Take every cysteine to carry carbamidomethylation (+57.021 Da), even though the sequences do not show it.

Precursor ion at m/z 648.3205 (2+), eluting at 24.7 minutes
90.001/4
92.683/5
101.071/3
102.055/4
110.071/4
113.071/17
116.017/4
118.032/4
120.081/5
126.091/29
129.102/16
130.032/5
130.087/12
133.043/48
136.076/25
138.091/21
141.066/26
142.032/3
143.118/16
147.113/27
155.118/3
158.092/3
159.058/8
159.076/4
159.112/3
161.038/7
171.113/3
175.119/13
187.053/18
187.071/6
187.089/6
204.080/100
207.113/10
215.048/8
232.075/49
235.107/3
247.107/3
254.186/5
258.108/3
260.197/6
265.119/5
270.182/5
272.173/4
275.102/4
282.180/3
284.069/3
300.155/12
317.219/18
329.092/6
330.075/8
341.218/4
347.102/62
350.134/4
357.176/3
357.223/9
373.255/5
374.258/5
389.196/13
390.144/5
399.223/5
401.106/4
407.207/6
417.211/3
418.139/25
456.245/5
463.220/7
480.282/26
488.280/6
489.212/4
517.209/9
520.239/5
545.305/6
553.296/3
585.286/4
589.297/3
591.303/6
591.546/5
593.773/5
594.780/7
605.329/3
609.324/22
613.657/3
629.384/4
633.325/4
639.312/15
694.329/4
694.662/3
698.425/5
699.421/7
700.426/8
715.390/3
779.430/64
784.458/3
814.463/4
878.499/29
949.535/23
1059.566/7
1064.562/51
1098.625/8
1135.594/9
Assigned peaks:
a2: 204.08
y6: 779.43
b3: 347.10
y9: 1064.56
b2: 232.08
a1: 133.04
imm K(ac)-NH3: 126.09
y7: 878.50
y1: 147.11
y4: 480.28
b4: 418.14
imm Y: 136.08
y8: 949.54
y5: 609.32
y3: 317.22
imm K(ac): 143.12
y1-H2O: 129.10
precursor-H2O++: 639.31
int(K(+42.01)E): 300.16
y1-NH3: 130.09
b5: 517.21
y10: 1135.59
int(K(+42.01)EY): 463.22
int(AD): 187.07
y2: 260.20
b3-H2O: 329.09
int(VK(+42.01)E): 399.22
int(VK(+42.01)): 270.18
int(K(+42.01)EYG): 520.24
a4: 390.14
int(DAVK(+42.01)): 456.25
a5: 489.21
int(AVK(+42.01)): 341.22
imm E: 102.06
int(EYG): 350.13
int(AD-CO): 159.08
int(ADA): 258.11
int(ADAV): 357.18
int(AV): 171.11
Candidate sequences:
#1 CADAVK(+42.01)EYGIK (confidence 90%)
Chemical formula: C56H90N14O19S
Bonds covered: 10 of 10
Observed mass: 1294.626 Da

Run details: Sample details: method: data-dependent acquisition. Proteins were digested with trypsin. Note that fragmentation was by HCD.